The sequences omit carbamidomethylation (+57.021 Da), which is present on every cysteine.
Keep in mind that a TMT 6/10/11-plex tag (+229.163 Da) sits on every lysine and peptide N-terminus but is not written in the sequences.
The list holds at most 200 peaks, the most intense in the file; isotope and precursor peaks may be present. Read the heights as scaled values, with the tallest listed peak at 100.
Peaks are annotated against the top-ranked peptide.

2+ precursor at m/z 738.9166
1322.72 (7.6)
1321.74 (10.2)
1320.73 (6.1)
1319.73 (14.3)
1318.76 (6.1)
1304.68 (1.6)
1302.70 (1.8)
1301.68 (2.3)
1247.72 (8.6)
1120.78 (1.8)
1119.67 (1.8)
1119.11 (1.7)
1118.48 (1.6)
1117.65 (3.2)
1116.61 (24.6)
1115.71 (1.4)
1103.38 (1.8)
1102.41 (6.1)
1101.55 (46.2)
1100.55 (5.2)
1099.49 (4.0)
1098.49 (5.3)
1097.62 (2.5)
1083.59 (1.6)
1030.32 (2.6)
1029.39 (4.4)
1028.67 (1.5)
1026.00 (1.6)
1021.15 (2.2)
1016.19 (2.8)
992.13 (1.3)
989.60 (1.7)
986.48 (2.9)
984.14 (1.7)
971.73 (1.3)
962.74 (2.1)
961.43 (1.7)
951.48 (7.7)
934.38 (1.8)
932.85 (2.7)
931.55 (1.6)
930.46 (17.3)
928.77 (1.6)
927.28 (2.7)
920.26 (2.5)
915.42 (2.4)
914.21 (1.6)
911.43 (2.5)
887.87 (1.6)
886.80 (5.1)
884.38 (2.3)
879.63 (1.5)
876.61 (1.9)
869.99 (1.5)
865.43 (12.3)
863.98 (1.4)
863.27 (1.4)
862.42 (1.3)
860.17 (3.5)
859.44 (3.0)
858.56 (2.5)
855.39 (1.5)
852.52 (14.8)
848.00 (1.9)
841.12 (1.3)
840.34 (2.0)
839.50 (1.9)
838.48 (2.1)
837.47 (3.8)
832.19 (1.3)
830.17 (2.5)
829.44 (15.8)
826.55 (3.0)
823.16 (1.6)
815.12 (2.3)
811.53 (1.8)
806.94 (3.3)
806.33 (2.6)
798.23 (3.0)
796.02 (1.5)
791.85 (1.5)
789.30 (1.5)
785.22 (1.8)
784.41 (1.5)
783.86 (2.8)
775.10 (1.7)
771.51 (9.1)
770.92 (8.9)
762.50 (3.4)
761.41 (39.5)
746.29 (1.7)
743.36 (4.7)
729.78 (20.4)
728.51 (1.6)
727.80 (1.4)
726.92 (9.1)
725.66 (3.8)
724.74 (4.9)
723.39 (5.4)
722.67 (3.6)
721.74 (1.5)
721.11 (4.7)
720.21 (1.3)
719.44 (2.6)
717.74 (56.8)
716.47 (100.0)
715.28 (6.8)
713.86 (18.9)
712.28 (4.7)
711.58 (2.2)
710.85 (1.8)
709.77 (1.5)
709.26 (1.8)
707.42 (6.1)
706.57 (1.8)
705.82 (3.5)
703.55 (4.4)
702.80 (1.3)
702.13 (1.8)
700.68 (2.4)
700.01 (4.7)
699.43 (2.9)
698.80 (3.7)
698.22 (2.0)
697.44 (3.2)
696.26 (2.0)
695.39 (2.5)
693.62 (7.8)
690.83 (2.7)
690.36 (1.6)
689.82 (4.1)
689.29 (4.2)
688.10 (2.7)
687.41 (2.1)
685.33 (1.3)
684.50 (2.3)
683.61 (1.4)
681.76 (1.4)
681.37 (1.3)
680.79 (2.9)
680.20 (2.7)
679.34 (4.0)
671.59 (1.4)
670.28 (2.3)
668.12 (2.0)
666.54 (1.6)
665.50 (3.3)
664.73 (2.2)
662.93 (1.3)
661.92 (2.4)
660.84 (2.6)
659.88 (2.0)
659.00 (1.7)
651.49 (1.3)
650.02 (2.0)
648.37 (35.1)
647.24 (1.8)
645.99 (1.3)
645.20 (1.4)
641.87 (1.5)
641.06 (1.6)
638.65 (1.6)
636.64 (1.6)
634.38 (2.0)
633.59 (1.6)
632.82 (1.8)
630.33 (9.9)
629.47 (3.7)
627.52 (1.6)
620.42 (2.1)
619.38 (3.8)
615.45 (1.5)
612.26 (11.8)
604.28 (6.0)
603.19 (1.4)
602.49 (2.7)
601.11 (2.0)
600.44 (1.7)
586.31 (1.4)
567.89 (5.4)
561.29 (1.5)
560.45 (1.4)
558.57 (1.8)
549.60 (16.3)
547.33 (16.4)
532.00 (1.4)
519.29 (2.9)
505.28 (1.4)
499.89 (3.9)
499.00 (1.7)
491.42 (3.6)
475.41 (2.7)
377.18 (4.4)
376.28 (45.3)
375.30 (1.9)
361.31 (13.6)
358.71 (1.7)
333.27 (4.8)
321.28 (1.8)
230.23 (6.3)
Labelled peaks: 376.28 (y1), 491.42 (y2), 619.38 (y3), 716.47 (y4), 829.44 (y5), 930.46 (y6), 1116.61 (y7), 361.31 (b1), 547.33 (b2), 648.37 (b3), 761.41 (b4), 858.56 (b5), 986.48 (b6), 1101.55 (b7), 699.43 (y4-NH3), 630.33 (b3-H2O), 743.36 (b4-H2O), 333.27 (a1), 519.29 (a2), 729.78 (prec-H2O++), 377.18 (y1 13C), 762.50 (b4 13C), 931.55 (y6 13C), 1102.41 (b7 13C), 1117.65 (y7 13C)
Sequence: MWTLPQDK, 99%
Formula: C62[13C]8H111N13[15N]2O17S; Calculated mass: 1475.8212 Da; Intensity explained: 42%; Source protein: p21-activated protein kinase-interacting protein 1 (Pak1ip1, Q9DCE5); Residues: 273-280; Order taken from the database: none

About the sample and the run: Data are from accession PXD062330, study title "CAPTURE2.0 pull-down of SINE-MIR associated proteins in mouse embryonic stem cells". Taxon: Mus musculus. The study asks which proteins associate with MIR (a SINE transposable element family) in mouse embryonic stem cells. Cell lines expressing biotinylated dCas9 with MIR-targeting sgRNAs were used for CAPTURE2.0 biotin pull-down, and the captured proteins were quantified by TMT-labelled mass spectrometry, with the conditions multiplexed in one run. CAPTURE2.0 biotin pull-down eluates digested on S-Trap micro columns, TMTsixplex labelled and pooled; nanoLC on ACQUITY BEH C18 column coupled to Orbitrap Eclipse Tribrid, LC-MS/MS. Recorded for this sample: strain: embryonic stem cells; material: cells; extract: CAPTURE2.0 biotin pull-down (biotinylated dCas9 with MIR-targeting sgRNAs). Proteins were cut into peptides with trypsin. The spectra come from Orbitrap Eclipse, and fragmentation was by CID. Fragment tolerance: 0.5 m/z.